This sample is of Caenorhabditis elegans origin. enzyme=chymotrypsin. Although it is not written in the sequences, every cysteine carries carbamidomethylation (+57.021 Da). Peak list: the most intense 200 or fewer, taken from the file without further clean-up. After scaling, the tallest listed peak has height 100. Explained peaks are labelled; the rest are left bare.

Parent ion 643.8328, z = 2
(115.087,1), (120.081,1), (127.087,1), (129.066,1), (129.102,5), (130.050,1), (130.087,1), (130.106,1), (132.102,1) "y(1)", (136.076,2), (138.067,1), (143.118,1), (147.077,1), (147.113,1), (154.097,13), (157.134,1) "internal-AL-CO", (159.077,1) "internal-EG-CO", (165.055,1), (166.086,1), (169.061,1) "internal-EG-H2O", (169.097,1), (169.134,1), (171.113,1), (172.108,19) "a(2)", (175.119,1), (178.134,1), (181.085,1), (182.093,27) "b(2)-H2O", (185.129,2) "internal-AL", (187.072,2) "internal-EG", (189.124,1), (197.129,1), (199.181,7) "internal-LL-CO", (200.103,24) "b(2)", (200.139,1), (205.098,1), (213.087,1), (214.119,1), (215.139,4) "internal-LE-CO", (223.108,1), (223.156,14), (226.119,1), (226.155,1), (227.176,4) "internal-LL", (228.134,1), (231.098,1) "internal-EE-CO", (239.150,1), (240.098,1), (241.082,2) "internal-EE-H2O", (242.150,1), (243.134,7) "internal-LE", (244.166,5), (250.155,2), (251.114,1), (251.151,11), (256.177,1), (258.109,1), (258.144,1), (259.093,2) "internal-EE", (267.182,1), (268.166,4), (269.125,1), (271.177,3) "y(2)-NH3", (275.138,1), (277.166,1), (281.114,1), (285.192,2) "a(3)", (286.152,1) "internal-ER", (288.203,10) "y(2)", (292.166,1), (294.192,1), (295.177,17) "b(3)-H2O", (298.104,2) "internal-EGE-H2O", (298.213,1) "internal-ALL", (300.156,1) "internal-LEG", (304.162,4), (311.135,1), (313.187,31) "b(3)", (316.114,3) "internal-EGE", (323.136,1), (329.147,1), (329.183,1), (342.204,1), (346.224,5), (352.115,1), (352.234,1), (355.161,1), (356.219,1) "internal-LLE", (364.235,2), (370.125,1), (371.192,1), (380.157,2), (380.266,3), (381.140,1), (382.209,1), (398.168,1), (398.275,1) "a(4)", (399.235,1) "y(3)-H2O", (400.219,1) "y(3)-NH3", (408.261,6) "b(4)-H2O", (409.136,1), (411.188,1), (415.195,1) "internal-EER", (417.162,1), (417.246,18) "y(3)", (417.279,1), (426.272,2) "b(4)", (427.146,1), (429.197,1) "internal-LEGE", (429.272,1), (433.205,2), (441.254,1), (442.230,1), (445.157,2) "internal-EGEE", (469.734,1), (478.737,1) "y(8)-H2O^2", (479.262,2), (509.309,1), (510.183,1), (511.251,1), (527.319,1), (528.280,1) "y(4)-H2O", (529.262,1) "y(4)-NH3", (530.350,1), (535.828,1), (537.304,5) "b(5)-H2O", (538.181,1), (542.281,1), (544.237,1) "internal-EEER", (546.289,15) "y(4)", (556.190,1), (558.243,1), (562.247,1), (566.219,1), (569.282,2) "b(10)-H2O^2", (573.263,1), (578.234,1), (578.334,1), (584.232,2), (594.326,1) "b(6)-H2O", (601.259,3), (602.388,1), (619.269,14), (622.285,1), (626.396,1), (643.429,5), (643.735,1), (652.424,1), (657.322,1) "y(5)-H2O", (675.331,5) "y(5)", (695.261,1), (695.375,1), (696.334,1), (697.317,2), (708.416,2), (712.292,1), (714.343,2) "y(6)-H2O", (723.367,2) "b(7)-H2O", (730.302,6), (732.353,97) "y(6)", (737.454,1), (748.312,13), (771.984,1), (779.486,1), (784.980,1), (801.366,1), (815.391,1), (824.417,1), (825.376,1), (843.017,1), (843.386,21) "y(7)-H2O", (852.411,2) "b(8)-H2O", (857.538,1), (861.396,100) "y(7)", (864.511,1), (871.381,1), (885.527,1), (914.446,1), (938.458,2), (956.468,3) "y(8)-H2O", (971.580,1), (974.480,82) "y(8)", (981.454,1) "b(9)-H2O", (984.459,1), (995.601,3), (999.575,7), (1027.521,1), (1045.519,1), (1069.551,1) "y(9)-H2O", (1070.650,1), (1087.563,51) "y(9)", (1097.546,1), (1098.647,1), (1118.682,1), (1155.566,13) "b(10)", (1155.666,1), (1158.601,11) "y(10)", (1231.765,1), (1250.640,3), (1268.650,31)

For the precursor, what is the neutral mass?
1285.651 Da, where the mass equals 2 times (m/z − 1.00728).

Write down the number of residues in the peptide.
It contains 11 residues.

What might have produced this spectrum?
QALLEGEEERL 99%

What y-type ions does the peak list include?
y1, y2, y3, y4, y5, y6, y7, y8, y9 and y10.

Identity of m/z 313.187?
The ion observed at m/z 313.187 is b(3). It represents the first 3 residues (QAL), charge 1+.

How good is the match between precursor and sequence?
Calculated m/z 643.8330 implies an error of -0.3 ppm.